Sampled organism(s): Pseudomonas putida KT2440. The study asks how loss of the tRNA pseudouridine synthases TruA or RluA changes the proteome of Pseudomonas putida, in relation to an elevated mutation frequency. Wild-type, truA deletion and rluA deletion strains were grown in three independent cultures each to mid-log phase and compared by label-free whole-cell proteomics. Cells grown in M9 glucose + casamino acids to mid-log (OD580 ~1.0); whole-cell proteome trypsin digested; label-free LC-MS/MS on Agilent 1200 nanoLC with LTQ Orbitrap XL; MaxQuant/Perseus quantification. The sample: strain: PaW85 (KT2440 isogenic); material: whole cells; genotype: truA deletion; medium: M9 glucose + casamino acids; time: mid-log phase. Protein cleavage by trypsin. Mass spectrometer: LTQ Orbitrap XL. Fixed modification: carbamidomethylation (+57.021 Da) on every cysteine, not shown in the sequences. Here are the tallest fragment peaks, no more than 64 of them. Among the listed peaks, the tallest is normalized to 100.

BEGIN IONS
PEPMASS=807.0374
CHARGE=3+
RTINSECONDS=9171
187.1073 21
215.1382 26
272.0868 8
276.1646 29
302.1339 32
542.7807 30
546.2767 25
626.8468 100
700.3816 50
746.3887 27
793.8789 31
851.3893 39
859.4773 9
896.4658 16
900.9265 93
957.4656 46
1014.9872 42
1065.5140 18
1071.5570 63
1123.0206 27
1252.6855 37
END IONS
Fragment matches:
| m/z | ion |
|---|---|
| 546.2767 | y4 |
| 746.3887 | y6 |
| 859.4773 | y7 |
| 1071.5570 | y9 |
| 793.8789 | y13²⁺ |
| 851.3893 | y14²⁺ |
| 900.9265 | y15²⁺ |
| 957.4656 | y16²⁺ |
| 1014.9872 | y17²⁺ |
| 1065.5140 | y18²⁺ |
| 272.0868 | b3-H2O |
What it could be:
* SSDTDIVDDREDPDISLGWQR - 70%
* SSDTDIVDDREDPDLSLGWQR - 30%
The I/L forms fit the peaks equally well.
Precursor neutral mass: 2418.090 Da